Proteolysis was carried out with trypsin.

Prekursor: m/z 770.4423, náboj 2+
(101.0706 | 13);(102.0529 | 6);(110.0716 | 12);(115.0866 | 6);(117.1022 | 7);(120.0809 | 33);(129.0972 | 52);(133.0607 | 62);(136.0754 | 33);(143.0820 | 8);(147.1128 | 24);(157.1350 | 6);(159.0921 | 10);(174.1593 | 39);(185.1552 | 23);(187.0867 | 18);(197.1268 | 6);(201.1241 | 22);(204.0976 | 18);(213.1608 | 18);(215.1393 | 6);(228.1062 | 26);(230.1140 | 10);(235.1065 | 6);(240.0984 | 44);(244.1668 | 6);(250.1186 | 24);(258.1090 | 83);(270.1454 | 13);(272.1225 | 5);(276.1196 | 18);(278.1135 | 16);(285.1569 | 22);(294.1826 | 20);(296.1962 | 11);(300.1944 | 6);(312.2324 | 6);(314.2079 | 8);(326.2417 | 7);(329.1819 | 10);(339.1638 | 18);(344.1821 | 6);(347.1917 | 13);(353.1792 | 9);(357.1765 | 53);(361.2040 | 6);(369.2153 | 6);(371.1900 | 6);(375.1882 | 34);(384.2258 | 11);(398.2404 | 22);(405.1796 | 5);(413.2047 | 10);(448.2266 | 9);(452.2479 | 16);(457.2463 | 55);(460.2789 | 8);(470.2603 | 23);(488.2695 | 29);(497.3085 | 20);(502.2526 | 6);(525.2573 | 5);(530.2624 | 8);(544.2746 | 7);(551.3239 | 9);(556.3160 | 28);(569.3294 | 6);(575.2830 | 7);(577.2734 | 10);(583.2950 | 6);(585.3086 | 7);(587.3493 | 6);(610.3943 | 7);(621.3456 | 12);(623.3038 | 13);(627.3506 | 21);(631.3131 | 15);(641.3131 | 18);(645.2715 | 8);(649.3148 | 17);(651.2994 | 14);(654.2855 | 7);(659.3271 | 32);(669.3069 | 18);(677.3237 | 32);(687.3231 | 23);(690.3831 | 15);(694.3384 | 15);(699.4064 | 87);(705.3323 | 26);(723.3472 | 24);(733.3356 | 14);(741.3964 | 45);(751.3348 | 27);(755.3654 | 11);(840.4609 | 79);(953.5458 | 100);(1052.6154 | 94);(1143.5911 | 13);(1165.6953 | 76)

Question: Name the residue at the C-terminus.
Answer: That is lysine (K).

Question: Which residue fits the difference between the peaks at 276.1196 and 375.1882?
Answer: The match is valine (V): gap 99.0686, residue mass 99.0684.

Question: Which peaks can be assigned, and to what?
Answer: y1 at 147.11, y2 at 294.18, y3 at 457.25, y4 at 556.32, y5 at 627.35, y6 at 741.40, y7 at 840.46, y8 at 953.55, y9 at 1052.62, y10 at 1165.70, b3 at 276.12, b4 at 375.19, b5 at 488.27, b6 at 587.35, b3-H2O at 258.11, b4-H2O at 357.18, b5-H2O at 470.26, b6-H2O at 569.33, a4 at 347.19, a5 at 460.28, internal TV at 201.12, internal VL at 213.16, internal VNA at 285.16, internal TVL-H2O at 296.20, internal TVL at 314.21, internal LVL at 326.24, internal VNAV at 384.23, internal LVNA at 398.24, imm(F) at 120.08, imm(Y) at 136.08

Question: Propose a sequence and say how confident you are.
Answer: SSTVLVLVNAVYFK [99%]

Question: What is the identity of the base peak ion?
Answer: The ion y8 accounts for m/z 953.5458: the last 8 residues (LVNAVYFK), charge 1+.